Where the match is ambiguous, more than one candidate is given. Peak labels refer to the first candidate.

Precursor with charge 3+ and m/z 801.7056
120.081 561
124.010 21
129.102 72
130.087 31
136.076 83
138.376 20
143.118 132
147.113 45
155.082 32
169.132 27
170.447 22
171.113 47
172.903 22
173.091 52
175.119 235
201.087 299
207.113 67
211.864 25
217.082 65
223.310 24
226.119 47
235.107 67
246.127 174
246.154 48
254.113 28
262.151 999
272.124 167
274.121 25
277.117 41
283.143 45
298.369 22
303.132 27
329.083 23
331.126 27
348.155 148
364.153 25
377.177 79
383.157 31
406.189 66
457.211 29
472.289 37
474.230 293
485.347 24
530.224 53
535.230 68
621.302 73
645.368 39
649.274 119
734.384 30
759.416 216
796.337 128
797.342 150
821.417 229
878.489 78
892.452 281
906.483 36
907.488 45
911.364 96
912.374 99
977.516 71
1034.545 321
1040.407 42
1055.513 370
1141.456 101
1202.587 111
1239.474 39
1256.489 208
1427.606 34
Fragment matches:
175.119	y1
246.154	y2
406.189	y3
535.230	y4
649.274	y5
796.337	y6
911.364	y7
1040.407	y8
1141.456	y9
1256.489	y10
645.368	b5
759.416	b6
906.483	b7
977.516	b8
1034.545	b9
1239.474	y10-NH3
878.489	a7
120.081	imm F
912.374	y7 iso1
Candidate: FRDLINFAGIDTEDFNEC[Carbamidomethyl]AR
Posterior probability: 99%
Formula: C104H155N29O35S
Monoisotopic mass: 2402.0961 Da
Mass error: -0.5 ppm
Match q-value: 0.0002

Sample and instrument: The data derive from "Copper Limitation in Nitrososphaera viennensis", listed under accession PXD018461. Sample from Nitrososphaera viennensis EN76. Sample details: strain: EN76; material: cells; treatment: copper limitation (TETA chelator); time: 13 days; extract: TRIzol protein extract. Enzyme: trypsin. The mass spectrometer used for acquisition was Q Exactive Plus. Note that fragments of known charge are reported as if singly charged.